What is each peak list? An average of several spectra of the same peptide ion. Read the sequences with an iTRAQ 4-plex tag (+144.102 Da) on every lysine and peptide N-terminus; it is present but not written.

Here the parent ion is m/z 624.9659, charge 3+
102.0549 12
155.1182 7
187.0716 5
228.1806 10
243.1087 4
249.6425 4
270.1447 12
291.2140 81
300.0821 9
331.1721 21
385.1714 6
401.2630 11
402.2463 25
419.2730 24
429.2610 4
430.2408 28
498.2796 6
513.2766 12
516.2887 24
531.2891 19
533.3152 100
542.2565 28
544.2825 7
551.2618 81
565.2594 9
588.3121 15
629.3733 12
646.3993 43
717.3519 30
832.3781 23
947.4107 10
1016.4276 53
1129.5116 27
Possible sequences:
1) ADVTGEDDS[+79.9663]LLNQK (99%)
PTMs: phosphorylation on S9
Molecular formula: C69[13C]6H126N19[15N]2O32P
Bonds covered: 11 of 13
Order taken from the database: A1-D2, S9-L10
Annotated peaks:
- imm E, 102.0549
- int. GE, 187.0716
- int. NQ, 243.1087
- y1, 291.2140
- b2, 331.1721
- y2-18, 401.2630
- a3, 402.2463
- y2, 419.2730
- b3, 430.2408
- b4-18, 513.2766
- y3-17, 516.2887
- b4, 531.2891
- y3, 533.3152
- b5, 588.3121
- y4-17, 629.3733
- y4, 646.3993
- b6, 717.3519
- b7, 832.3781
- b8, 947.4107
- b9-98, 1016.4276
- b10-98, 1129.5116

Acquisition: The sample originates from Plasmodium falciparum. The spectra were recorded with HCD fragmentation.